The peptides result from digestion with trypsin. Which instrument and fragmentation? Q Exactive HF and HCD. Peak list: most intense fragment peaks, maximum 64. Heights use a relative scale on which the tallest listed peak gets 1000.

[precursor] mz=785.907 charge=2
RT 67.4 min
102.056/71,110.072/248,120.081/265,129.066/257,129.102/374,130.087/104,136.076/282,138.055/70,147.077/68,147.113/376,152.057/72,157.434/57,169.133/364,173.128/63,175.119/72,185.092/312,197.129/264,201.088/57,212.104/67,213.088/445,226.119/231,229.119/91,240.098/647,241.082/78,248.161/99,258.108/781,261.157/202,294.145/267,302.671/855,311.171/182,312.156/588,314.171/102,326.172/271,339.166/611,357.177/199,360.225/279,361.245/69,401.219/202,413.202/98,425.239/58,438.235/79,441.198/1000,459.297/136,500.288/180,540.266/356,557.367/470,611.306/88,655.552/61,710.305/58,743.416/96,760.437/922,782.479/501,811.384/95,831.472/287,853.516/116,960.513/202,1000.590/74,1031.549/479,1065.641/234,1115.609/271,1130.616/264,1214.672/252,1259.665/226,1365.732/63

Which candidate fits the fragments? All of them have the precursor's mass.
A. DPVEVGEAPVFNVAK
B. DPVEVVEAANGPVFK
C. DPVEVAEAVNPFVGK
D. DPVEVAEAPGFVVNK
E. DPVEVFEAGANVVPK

D fits best. Matched b and y ions: 8 for A, 8 for B, 13 for C, 16 for D and 8 for E.

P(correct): 90%
Fragment annotation: 147.11 y1; 261.16 y2; 360.23 y3; 459.30 y4; 760.44 y7; 831.47 y8; 960.51 y9; 1031.55 y10; 1130.62 y11; 1259.67 y12; 213.09 b2; 312.16 b3; 441.20 b4; 540.27 b5; 611.31 b6; 811.38 b8; 129.10 y1-H2O; 130.09 y1-NH3; 743.42 y7-NH3; 294.15 b3-H2O; 185.09 a2; 413.20 a4; 169.13 int. PV-CO; 197.13 int. PV; 201.09 int. AE; 226.12 int. APG; 229.12 int. VE; 326.17 int. PVE; 401.22 int. PGFV; 425.24 int. PVEV; 500.29 int. PGFVV; 102.06 imm. E; 120.08 imm. F